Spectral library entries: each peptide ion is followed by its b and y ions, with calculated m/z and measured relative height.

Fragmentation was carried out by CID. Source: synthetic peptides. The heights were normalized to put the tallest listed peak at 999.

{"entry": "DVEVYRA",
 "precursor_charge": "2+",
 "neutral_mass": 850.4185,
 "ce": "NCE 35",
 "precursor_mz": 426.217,
 "Mz": [215.103, 246.156, 319.169, 344.145, 368.703, 381.693, 409.219, 443.214, 508.288, 606.277, 637.330, 762.378],
 "relInt": [420, 50, 90, 200, 90, 370, 370, 190, 300, 30, 999, 40],
 "ion": ["b2", "y2", "y5++", "b3", "y6++", "b6++", "y3", "b4", "y4", "b5", "y5", "b6"]}

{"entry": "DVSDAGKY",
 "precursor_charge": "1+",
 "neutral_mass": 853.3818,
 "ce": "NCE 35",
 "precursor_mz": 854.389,
 "Mz": [302.135, 310.176, 367.198, 417.162, 438.235, 488.199, 545.220, 553.262, 640.294, 673.315, 739.362],
 "relInt": [150, 260, 519, 220, 899, 909, 969, 320, 789, 470, 999],
 "ion": ["b3", "y2", "y3", "b4", "y4", "b5", "b6", "y5", "y6", "b7", "y7"]}

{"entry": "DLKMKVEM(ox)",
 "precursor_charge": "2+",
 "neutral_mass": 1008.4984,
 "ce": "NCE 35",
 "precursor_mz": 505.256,
 "Mz": [166.053, 229.118, 295.096, 357.213, 358.212, 391.201, 394.164, 422.733, 447.743, 488.254, 522.259, 616.349, 653.300, 715.417, 781.395, 844.460],
 "relInt": [90, 30, 60, 20, 10, 509, 40, 80, 999, 130, 110, 40, 519, 70, 180, 110],
 "ion": ["y1", "b2", "y2", "b3", "b6++", "y6++", "y3", "b7++", "y7++", "b4", "y4", "b5", "y5", "b6", "y6", "b7"]}

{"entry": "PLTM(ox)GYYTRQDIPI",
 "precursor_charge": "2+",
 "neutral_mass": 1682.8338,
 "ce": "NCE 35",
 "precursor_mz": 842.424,
 "Mz": [312.192, 342.239, 585.324, 614.295, 671.808, 679.312, 686.832, 728.350, 741.425, 776.877, 793.898, 943.423, 1005.536, 1099.524, 1225.621, 1227.583, 1342.610, 1455.694, 1473.704],
 "relInt": [10, 30, 20, 70, 589, 50, 10, 999, 40, 130, 20, 10, 50, 30, 20, 30, 70, 689, 10],
 "ion": ["b3", "y3", "y5", "b10++", "b11++", "b6", "y11++", "b12++", "y6", "b13++", "y13++", "b8", "y8", "b9", "y10", "b10", "b11", "b12", "y12"]}

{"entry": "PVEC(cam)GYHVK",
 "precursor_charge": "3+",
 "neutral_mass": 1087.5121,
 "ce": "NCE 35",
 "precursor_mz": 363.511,
 "Mz": [147.113, 192.124, 197.128, 246.181, 302.166, 326.171, 382.181, 383.240, 422.176, 446.703, 471.711, 486.202, 496.237, 543.223, 546.303, 603.325, 706.286, 763.356, 843.345, 892.398],
 "relInt": [150, 40, 160, 190, 80, 140, 210, 240, 559, 430, 170, 80, 999, 80, 60, 140, 50, 120, 30, 10],
 "ion": ["y1", "y3++", "b2", "y2", "y5++", "b3", "y6++", "y3", "b7++", "y7++", "b8++", "b4", "y8++", "b5", "y4", "y5", "b6", "y6", "b7", "y7"]}

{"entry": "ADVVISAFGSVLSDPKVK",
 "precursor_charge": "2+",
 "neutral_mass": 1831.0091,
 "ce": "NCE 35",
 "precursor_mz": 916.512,
 "Mz": [286.140, 385.208, 471.329, 498.292, 515.301, 585.324, 586.356, 588.835, 624.353, 656.361, 667.869, 673.388, 724.411, 773.946, 786.472, 793.925, 803.430, 823.480, 843.459, 860.451, 880.993, 885.540, 947.483, 972.572, 1029.594, 1046.552, 1159.636, 1176.662, 1246.668, 1247.699, 1334.731, 1361.695, 1447.816, 1685.911],
 "relInt": [70, 110, 999, 70, 20, 40, 90, 20, 20, 60, 40, 250, 150, 70, 320, 20, 150, 240, 40, 110, 40, 150, 40, 170, 689, 70, 150, 450, 30, 230, 420, 160, 150, 50],
 "ion": ["b3", "b4", "y4", "b5", "y10++", "b6", "y5", "y11++", "y12++", "b7", "y13++", "y6", "y14++", "y15++", "y7", "b16++", "b8", "y16++", "b17++", "b9", "y17++", "y8", "b10", "y9", "y10", "b11", "b12", "y11", "b13", "y12", "y13", "b14", "y14", "b17"]}

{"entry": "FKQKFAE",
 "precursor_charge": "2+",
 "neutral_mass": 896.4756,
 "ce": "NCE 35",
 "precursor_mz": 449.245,
 "Mz": [148.060, 219.098, 276.171, 311.663, 340.200, 366.166, 375.719, 404.229, 494.261, 532.324, 622.320, 679.393, 750.430],
 "relInt": [200, 160, 420, 20, 20, 120, 729, 200, 170, 120, 999, 80, 320],
 "ion": ["y1", "y2", "b2", "y5++", "b5++", "y3", "b6++", "b3", "y4", "b4", "y5", "b5", "b6"]}

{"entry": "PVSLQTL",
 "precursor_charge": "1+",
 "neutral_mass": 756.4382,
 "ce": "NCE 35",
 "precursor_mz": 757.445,
 "Mz": [284.160, 361.208, 397.245, 474.292, 525.303, 561.324, 626.351, 660.393],
 "relInt": [101, 123, 213, 45, 999, 90, 685, 22],
 "ion": ["b3", "y3", "b4", "y4", "b5", "y5", "b6", "y6"]}

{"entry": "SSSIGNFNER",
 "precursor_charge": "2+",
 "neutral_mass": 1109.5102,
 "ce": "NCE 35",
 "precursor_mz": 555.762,
 "Mz": [175.071, 262.103, 304.162, 375.187, 418.204, 425.214, 432.209, 468.730, 512.246, 546.252, 565.273, 679.316, 693.320, 736.337, 849.421, 936.406],
 "relInt": [40, 30, 40, 90, 140, 50, 60, 430, 30, 30, 150, 210, 20, 999, 160, 120],
 "ion": ["b2", "b3", "y2", "b4", "y3", "y7++", "b5", "y8++", "y9++", "b6", "y4", "y5", "b7", "y6", "y7", "b9"]}

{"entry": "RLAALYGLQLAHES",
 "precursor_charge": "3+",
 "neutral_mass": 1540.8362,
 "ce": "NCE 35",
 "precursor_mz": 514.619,
 "Mz": [235.092, 342.669, 344.711, 372.151, 373.221, 399.211, 412.267, 427.722, 429.763, 443.188, 493.793, 525.351, 550.335, 556.273, 585.853, 654.383, 684.331, 688.414, 718.904, 745.436, 797.415, 854.437, 858.520, 986.578],
 "relInt": [10, 40, 20, 360, 160, 40, 20, 80, 370, 420, 300, 80, 999, 240, 519, 110, 190, 80, 120, 220, 20, 40, 40, 40],
 "ion": ["y2", "y6++", "b6++", "y3", "b7++", "y7++", "b4", "y8++", "b8++", "y4", "b9++", "b5", "b10++", "y5", "b11++", "b12++", "y6", "b6", "b13++", "b7", "y7", "y8", "b8", "b9"]}